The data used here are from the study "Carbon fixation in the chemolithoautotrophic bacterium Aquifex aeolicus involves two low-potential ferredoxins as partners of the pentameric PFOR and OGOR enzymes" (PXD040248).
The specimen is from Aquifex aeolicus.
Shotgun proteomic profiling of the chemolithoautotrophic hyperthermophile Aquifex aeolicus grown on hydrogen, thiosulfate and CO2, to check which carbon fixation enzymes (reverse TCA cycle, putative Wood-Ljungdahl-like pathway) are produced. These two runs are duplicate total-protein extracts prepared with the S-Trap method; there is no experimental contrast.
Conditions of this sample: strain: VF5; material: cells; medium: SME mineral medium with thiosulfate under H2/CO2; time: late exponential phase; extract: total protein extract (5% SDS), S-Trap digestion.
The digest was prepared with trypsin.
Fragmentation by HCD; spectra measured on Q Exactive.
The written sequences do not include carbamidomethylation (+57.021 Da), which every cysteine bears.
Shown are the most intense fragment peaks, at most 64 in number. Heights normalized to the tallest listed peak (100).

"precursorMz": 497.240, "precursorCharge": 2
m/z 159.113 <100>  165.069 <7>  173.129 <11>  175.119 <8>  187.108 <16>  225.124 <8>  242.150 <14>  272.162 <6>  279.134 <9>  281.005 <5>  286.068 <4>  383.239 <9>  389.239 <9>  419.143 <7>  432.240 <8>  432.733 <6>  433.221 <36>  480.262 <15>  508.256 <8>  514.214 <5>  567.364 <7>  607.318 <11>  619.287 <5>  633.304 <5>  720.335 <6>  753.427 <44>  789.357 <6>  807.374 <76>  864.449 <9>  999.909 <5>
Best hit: SVSSEDLEK
Posterior probability: 0.99
Modifications: none; Elemental formula: C40H68N10O19; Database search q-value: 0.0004; Protein match: Biopolymer transporter ExbD (aq_1987, O67794)
Peak identities: y3 at 389.239; y5 at 633.304; y6 at 720.335; y7 at 807.374; b2 at 187.108; y7-H2O at 789.357; a2 at 159.113; internal SSED at 419.143